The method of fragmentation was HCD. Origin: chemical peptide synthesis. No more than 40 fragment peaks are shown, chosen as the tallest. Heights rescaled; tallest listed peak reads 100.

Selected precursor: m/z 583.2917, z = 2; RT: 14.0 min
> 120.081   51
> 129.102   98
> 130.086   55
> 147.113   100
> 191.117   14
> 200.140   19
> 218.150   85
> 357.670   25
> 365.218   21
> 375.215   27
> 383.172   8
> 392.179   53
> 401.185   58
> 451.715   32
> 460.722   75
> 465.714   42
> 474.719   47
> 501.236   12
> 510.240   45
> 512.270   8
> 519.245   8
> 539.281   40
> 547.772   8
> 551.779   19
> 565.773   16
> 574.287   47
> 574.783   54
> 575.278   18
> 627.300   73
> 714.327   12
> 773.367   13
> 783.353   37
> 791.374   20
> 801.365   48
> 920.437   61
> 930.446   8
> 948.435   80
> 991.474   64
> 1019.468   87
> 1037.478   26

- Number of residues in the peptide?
  Peptide length = 10 residues.

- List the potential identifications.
  AFRHDSSFAK, 99%

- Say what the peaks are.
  [(147.11, "y1"), (129.10, "y1-18"), (1019.47, "b9"), (218.15, "y2"), (948.44, "b8"), (627.30, "b5"), (991.47, "a9"), (920.44, "a8"), (401.19, "b7^2"), (130.09, "y1-17"), (574.78, "precursor-17^2"), (392.18, "b7-18^2"), (120.08, "immonium F"), (801.37, "b7"), (474.72, "b8^2"), (574.29, "precursor-18^2"), (510.24, "b9^2"), (465.71, "b8-18^2"), (539.28, "y5"), (783.35, "b7-18"), (375.22, "b3"), (357.67, "b6^2"), (365.22, "y3"), (791.37, "y7"), (200.14, "y2-18"), (191.12, "a2"), (773.37, "a7"), (714.33, "b6"), (501.24, "b9-18^2"), (547.77, "y9^2"), (512.27, "b4"), (930.45, "y8-17")]

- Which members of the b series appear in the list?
  b3, b4, b5, b6, b7, b8 and b9.